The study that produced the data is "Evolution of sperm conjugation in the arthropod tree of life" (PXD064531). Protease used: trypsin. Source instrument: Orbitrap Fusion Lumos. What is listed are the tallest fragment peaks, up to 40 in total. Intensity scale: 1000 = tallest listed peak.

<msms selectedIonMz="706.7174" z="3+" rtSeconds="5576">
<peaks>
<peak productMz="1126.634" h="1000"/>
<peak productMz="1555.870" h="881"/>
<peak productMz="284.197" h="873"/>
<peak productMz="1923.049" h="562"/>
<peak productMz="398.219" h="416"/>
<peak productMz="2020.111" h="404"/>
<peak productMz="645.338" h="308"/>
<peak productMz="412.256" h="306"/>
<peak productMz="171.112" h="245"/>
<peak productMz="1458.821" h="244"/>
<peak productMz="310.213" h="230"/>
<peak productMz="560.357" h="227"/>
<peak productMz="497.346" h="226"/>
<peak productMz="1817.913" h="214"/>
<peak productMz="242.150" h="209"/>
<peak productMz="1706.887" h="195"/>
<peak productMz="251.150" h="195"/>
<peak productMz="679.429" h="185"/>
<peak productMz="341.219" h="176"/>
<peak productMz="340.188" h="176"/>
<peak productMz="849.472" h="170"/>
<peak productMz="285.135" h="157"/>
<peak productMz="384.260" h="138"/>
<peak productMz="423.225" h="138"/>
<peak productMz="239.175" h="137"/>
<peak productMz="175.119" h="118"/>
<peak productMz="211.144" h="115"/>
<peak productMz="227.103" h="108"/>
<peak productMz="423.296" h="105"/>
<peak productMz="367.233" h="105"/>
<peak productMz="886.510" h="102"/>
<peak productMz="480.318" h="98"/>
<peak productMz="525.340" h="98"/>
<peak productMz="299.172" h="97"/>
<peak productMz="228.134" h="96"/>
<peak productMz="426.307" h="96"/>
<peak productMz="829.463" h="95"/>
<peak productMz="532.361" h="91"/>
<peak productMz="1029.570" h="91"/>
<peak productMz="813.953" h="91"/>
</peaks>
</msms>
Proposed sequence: VAIQLNDTHPSLAIPELMR
Estimated confidence: high, 99%
Modifications: none; Elemental formula: C93H156N26O28S; Intensity explained: 43%
Peak assignments: 175.119 [y1], 645.338 [y5], 829.463 [y7], 1029.570 [y9], 1126.634 [y10], 1706.887 [y15], 171.112 [b2], 284.197 [b3], 412.256 [b4], 525.340 [b5], 1817.913 [y16-17], 384.260 [a4], 497.346 [a5], 340.188 [internal-IPE]